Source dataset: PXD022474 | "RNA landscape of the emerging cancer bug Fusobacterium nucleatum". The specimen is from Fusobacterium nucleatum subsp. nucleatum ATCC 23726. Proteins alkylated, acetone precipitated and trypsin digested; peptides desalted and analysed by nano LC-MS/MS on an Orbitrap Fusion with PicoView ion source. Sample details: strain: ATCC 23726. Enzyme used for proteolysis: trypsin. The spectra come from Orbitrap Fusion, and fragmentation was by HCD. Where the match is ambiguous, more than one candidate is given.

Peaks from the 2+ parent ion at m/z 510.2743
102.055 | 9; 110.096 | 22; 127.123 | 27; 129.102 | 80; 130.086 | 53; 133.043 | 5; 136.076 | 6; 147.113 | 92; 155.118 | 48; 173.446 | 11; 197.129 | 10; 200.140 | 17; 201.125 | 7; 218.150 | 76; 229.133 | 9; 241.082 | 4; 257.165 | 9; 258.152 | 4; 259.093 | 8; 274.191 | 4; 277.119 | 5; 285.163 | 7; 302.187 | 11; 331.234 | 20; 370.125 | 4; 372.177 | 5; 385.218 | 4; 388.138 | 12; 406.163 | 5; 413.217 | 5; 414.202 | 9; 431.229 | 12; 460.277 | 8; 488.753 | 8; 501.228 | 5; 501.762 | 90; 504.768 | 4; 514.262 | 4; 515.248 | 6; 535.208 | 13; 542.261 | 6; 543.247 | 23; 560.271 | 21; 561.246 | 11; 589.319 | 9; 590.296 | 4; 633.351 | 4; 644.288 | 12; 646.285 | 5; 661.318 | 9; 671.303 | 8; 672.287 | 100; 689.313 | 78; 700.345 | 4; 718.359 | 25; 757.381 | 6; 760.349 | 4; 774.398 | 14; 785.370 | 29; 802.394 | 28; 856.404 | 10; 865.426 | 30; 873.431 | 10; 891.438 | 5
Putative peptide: [Delta:H(2)C(2)]-KFEEEIAK (prob. 90%)
Modifications: an acetaldehyde adduct on the N-terminus
Theoretical neutral mass: 1018.5335 Da
Share of listed intensity explained: 86%
From protein: DegT/DnrJ/EryC1/StrS aminotransferase family protein (HMPREF0397_1958, D5RFH3)
Location: 44-51
Order not fixed by the main ion series: none
Explained peaks: 102.055 = immonium E | 127.123 = a1 | 129.102 = y1-18 | 130.086 = y1-17 | 147.113 = y1 | 155.118 = b1 | 200.140 = y2-18 | 201.125 = y2-17 | 218.150 = y2 | 241.082 = internal EE-18 | 259.093 = internal EE | 274.191 = a2 | 277.119 = internal FE | 285.163 = b2-17 | 302.187 = b2 | 331.234 = y3 | 372.177 = internal EEI | 406.163 = internal FEE | 413.217 = b3-18 | 414.202 = b3-17 | 431.229 = b3 | 460.277 = y4 | 501.762 = precursor-17^2 | 535.208 = internal FEEE | 542.261 = b4-18 | 543.247 = b4-17 | 560.271 = b4 | 589.319 = y5 | 661.318 = a5 | 671.303 = b5-18 | 672.287 = b5-17 | 689.313 = b5 | 700.345 = y6-18 | 718.359 = y6 | 774.398 = a6 | 785.370 = b6-17 | 802.394 = b6 | 856.404 = b7-17 | 865.426 = y7 | 873.431 = b7